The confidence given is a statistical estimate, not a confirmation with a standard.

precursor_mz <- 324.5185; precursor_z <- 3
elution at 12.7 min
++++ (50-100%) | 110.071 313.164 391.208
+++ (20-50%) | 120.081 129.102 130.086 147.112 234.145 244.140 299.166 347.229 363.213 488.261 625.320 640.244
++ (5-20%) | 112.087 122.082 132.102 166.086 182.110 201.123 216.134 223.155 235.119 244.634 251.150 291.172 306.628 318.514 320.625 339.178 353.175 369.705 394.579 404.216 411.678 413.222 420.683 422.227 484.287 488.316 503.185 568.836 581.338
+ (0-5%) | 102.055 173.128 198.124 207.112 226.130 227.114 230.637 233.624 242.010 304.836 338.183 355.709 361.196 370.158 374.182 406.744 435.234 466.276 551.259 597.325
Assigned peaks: 391.208 b_3+ | 110.071 imm. H | 313.164 b_5++ | 120.081 imm. F | 488.261 b_4+ | 129.102 y_1-H2O+ | 234.145 y_2+ | 625.320 b_5+ | 363.213 a_3+ | 147.112 y_1+ | 347.229 y_3+ | 244.140 b_2+ | 130.086 y_1-NH3+ | 251.150 int(HL) | 413.222 b_7++ | 484.287 y_4+ | 369.705 b_6++ | 291.172 y_5++ | 223.155 int(HL-CO) | 235.119 int(PH) | 318.514 prec-H2O+++ | 404.216 b_7-H2O++ | 201.123 int(LS) | 581.338 y_5+ | 112.087 imm. R-NH3 | 244.634 b_4++ | 216.134 y_2-H2O+ | 227.114 b_2-NH3+ | 173.128 int(LS-CO) | 361.196 b_6-NH3++ | 466.276 y_4-H2O+ | 338.183 int(HLS) | 374.182 b_3-NH3+ | 597.325 a_5+ | 226.130 b_2-H2O+ | 435.234 int(PHLS)
Top candidate: RSFPHLSK
How sure: 0.99
Close rivals: n/a
Bonds covered: 6 of 7
Protein's organism: Homo sapiens

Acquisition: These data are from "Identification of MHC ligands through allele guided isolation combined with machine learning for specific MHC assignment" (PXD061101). The sample was taken from Homo sapiens. Conditions of this sample: strain: LP-1; material: cell line MHC class I immunopeptides; extract: sequential acetonitrile elution (mix). No protease digestion was performed before the peptides were measured. How were the spectra acquired? On Q Exactive, using HCD.